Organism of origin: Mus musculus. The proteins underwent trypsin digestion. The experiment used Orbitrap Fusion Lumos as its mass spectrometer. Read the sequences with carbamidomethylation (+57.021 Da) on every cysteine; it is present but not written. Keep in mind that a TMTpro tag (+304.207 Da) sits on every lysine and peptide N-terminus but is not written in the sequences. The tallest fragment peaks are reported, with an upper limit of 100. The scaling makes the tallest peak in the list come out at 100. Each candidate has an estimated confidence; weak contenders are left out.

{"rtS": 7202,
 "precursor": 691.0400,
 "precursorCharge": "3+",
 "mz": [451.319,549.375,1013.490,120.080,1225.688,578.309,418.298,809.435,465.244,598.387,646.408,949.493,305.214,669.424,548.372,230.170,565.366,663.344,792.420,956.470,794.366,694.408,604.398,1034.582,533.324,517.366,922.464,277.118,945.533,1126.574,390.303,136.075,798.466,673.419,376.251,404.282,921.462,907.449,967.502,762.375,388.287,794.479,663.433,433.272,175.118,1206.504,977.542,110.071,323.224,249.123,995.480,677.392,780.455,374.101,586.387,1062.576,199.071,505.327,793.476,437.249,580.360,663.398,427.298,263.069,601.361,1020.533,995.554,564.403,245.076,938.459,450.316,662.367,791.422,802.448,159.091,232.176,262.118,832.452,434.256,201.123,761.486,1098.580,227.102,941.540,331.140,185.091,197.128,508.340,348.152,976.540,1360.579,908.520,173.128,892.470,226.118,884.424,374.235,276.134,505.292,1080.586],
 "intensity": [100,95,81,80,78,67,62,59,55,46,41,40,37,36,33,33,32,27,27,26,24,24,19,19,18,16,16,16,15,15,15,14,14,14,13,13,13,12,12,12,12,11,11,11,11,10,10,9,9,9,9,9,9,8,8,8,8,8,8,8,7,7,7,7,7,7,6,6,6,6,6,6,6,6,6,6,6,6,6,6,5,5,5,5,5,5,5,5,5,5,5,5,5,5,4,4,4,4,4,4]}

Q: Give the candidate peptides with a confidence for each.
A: LFEDM[Oxidation]GLFEAFK
Est. probability: 0.99

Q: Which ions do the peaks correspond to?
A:
451.319	y1
598.387	y2
669.424	y3
798.466	y4
945.533	y5
418.298	b1
565.366	b2
694.408	b3
809.435	b4
956.470	b5
1013.490	b6
1126.574	b7
780.455	y4-H2O
791.422	b4-H2O
892.470	b5-CH4SO
938.459	b5-H2O
949.493	b6-CH4SO
995.480	b6-H2O
1062.576	b7-CH4SO
390.303	a1
1098.580	a7
348.152	internal FEA
120.080	immonium F
305.214	intact tag

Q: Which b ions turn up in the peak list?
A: b1, b2, b3, b4, b5, b6 and b7.

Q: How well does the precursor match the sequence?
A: Calculated m/z 691.0404 implies an error of -0.5 ppm.